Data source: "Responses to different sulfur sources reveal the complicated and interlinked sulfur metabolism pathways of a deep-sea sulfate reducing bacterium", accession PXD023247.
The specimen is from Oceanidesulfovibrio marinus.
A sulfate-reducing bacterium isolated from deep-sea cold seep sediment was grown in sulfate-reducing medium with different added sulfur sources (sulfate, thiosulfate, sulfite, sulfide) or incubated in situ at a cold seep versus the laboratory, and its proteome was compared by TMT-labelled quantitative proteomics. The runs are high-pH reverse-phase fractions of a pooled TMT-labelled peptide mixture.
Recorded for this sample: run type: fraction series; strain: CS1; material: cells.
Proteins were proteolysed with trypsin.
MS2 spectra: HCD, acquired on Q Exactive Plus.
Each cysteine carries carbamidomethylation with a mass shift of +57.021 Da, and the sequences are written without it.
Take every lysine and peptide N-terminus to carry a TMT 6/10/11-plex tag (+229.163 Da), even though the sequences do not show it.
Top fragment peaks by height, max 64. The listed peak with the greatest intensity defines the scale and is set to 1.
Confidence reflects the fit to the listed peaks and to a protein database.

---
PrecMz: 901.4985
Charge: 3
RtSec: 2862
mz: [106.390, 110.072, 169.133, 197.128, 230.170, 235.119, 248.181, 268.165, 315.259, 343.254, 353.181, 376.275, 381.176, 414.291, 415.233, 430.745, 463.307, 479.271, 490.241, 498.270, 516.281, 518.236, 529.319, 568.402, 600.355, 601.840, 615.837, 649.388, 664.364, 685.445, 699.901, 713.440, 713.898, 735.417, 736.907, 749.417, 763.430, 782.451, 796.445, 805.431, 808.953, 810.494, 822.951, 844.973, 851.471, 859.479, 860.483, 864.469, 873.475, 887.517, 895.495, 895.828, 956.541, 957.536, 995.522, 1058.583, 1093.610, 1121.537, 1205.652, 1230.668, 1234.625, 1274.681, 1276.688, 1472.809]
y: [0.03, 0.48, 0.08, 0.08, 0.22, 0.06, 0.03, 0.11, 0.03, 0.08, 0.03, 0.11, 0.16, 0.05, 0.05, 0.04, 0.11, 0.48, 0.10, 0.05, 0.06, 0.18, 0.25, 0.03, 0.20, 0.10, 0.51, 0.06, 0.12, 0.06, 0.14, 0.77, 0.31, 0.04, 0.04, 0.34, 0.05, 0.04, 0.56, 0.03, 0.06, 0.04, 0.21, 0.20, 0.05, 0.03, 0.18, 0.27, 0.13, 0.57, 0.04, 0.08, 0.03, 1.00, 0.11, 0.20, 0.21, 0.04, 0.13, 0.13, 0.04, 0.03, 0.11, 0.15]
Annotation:
376.275,y1
463.307,y2
649.388,y3
763.430,y4
860.483,y5
430.745,y5++
957.536,y6
479.271,y6++
1058.583,y7
1205.652,y8
1276.688,y9
1472.809,y11
736.907,y11++
805.431,y12++
995.522,y16++
343.254,b1
414.291,b2
529.319,b3
600.355,b4
713.440,b5
810.494,b6
1093.610,b9
1230.668,b10
615.837,b10++
664.364,b11++
713.898,b12++
749.417,b13++
822.951,b14++
873.475,b15++
864.469,b15-H2O++
315.259,a1
685.445,a5
895.495,p-H2O+++
895.828,p-NH3+++
169.133,internal PV-CO
197.128,internal PV
235.119,internal HP
268.165,internal PVA
381.176,internal PPGE
415.233,internal PVAF
516.281,internal PVAFT
518.236,internal PPGEH
110.072,immonium H
230.170,intact tag
ID: LADALPPGEHPVAFTPPNWSK, high, 99%
PTMs: only the fixed ones; Elemental formula: C121[13C]8H194N28[15N]2O33; Backbone bonds with an ion: 18 of 20; Stretches of unproven order: P7-E9